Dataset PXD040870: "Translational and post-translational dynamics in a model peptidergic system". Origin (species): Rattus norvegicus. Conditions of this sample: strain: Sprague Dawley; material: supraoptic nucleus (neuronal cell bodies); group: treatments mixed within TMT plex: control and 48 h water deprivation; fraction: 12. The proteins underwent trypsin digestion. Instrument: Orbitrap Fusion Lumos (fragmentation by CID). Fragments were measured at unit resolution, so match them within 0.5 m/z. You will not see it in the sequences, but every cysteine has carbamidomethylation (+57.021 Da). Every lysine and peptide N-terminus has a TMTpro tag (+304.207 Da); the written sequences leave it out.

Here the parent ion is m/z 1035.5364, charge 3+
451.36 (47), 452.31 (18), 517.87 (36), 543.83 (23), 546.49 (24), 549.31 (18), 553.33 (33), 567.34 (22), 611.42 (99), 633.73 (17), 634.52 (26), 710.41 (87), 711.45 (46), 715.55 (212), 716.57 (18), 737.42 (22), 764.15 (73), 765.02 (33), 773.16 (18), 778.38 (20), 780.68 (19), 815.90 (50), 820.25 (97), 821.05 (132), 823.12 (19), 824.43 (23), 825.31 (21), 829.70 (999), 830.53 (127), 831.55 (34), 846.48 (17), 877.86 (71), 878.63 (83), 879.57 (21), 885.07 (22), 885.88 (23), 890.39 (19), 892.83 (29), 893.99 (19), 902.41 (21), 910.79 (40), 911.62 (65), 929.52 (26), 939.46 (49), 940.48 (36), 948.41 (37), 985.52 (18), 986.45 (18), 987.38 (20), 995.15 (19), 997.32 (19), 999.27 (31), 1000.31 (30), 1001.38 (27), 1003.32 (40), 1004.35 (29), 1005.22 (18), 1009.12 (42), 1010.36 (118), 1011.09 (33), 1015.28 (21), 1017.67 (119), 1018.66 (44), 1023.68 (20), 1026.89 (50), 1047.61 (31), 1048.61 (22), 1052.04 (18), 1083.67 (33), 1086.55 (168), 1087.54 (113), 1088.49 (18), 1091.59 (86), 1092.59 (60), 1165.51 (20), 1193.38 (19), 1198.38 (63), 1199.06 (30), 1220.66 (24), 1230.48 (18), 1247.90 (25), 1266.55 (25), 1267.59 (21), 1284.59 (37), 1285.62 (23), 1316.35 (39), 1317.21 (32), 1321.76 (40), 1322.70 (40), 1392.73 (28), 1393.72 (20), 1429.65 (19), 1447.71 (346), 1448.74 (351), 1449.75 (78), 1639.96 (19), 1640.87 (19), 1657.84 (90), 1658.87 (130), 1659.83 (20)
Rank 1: FTPSSDFPTYPPAATEGPNIVCK
Confidence in the match: almost certain
Molecular formula: C129[13C]14H216N28[15N]4O42S
Matched intensity: 55%
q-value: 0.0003
Protein match: E3 ubiquitin-protein ligase RNF34 (Rnf34, Q6AYH3)
Precursor neutral mass: 3103.587 Da
Fragment assignments:
| m/z | ion |
|---|---|
| 451.36 | y(1) |
| 517.87 | y(6)++ |
| 553.33 | b(2) |
| 611.42 | y(2) |
| 710.41 | y(3) |
| 711.45 | y(3) isotope |
| 737.42 | b(4) |
| 824.43 | b(5) |
| 829.70 | y(13)++ |
| 939.46 | b(6) |
| 940.48 | b(6) isotope |
| 1010.36 | y(16)++ |
| 1017.67 | y(6)-NH3 |
| 1018.66 | y(6)-NH3 isotope |
| 1083.67 | y(17)++ |
| 1086.55 | b(7) |
| 1087.54 | b(7) isotope |
| 1091.59 | y(7) |
| 1092.59 | y(7) isotope |
| 1220.66 | y(8) |
| 1284.59 | b(9) |
| 1285.62 | b(9) isotope |
| 1321.76 | y(9) |
| 1322.70 | y(9) isotope |
| 1392.73 | y(10) |
| 1393.72 | y(10) isotope |
| 1447.71 | b(10) |
| 1448.74 | b(10) isotope |
| 1657.84 | y(13) |